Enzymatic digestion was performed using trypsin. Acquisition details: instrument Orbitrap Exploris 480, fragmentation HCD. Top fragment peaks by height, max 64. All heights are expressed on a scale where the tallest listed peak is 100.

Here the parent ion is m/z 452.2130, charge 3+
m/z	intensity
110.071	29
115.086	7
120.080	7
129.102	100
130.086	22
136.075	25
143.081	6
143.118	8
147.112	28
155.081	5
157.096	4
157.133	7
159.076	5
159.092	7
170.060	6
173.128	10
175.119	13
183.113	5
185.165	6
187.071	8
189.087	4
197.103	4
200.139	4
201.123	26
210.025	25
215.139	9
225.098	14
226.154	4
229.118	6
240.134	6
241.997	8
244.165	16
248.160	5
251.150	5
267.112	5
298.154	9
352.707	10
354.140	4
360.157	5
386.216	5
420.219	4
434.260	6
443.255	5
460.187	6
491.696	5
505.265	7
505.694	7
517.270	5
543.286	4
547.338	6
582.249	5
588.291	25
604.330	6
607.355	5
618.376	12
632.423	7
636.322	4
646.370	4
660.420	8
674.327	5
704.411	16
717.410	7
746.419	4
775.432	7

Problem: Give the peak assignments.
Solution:
| m/z | ion |
|---|---|
| 147.112 | y1 +K |
| 173.128 | y3(2+) +VV |
| 636.322 | y5 +MC[Carbamidomethyl] |
| 225.098 | b2 +SH |
| 354.140 | b3 +E |
| 582.249 | b5 +VE |
| 360.157 | b6(2+) +H |
| 505.694 | b8(2+) +MC[Carbamidomethyl] |
| 129.102 | y1-H2O |
| 130.086 | y1-NH3 |
| 197.103 | a2 |
| 110.071 | Imm-H |

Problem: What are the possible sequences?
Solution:
1. SHEVEHMC[Carbamidomethyl]VVK	99%